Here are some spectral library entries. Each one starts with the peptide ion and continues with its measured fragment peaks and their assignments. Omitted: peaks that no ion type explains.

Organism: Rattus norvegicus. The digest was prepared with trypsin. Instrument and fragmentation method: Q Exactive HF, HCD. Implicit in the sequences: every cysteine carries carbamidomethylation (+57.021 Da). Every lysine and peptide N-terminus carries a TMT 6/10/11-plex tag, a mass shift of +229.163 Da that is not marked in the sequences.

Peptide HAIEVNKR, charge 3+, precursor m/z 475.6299
102.056 11 imm. E
110.072 36 imm. H
112.087 16 imm. R-NH3
158.093 29 y1-NH3
175.119 87 y1
230.171 72 intact tag
340.699 7 b4(2+)
367.230 9 b1
373.248 26 y4(2+)
438.265 7 b2
447.259 100 b6(2+)
529.829 8 y7(2+)
680.396 14 b4
Posterior probability: 90%